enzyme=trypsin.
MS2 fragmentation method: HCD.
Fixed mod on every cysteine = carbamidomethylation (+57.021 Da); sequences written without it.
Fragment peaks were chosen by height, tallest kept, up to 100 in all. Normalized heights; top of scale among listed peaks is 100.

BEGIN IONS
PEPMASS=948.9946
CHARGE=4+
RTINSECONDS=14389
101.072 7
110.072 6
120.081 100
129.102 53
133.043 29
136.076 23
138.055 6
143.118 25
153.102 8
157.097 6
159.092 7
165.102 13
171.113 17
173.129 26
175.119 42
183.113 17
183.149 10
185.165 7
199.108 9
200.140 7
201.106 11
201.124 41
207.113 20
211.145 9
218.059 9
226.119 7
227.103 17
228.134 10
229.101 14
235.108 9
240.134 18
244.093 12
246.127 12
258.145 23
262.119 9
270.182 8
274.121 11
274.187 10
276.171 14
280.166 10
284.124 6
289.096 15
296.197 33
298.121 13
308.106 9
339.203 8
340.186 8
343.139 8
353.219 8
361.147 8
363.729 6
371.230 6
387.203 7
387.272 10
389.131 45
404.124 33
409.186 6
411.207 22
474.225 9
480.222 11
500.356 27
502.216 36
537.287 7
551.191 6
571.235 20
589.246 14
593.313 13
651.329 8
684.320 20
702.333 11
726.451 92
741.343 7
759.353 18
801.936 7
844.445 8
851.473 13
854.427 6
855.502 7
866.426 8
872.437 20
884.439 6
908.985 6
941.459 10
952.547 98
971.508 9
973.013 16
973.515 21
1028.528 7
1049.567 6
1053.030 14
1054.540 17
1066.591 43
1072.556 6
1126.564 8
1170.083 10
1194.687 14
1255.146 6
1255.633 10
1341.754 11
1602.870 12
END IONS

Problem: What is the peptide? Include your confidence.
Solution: ISIPMCLSLGLVGLSFCGADVGGFFKNPEPELLVR, probability 99%

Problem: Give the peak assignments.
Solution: Imm-F (120.081); int(VG-CO) (129.102); Imm-C(cam) (133.043); int(LG-CO) (143.118); int(VG) (157.097); int(LG) (171.113); a2 (173.129); y1 (175.119); b2-H2O (183.113); int(IP-CO) (183.149); int(PE-CO) (199.108); int(PM-CO) (201.106); b2 (201.124); int(SF-CO) (207.113); int(IP) (211.145); int(CG) (218.059); int(PE) (227.103); int(PM) (229.101); int(SF) (235.108); int(SLG-H2O) (240.134); int(GAD) (244.093); int(CL-CO) (246.127); int(SLG) (258.145); int(GGF) (262.119); int(GLV) (270.182); int(CL) (274.121); y2 (274.187); int(FK) (276.171); int(CGA) (289.096); b3-H2O (296.197); int(FC) (308.106); int(PEL) (340.186); y6^2 (363.729); int(LSLG) (371.230); y3 (387.272); int(PMC) (389.131); int(CGAD) (404.124); int(GGFF) (409.186); y4 (500.356); int(IPMC) (502.216); int(FFKN) (537.287); int(PMCLS) (589.246); b6-H2O (684.320); b6 (702.333); y6 (726.451); y14^2 (801.936); y15^2 (851.473); y7 (855.502); b8-H2O (884.439); y16^2 (908.985); y8 (952.547); y18^2 (973.013); y18^2 M+1 (973.515); y9-NH3 (1049.567); y19^2 (1053.030); b10-H2O (1054.540); y9 (1066.591); b10 (1072.556); y20^2 (1126.564); y21^2 (1170.083); y10 (1194.687); y14 (1602.870)

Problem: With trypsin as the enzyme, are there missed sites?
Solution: Missed cleavages: 1; C-terminal to K26.

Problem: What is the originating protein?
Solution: Neutral alpha-glucosidase AB (GANAB, Q14697), residues 628 to 662.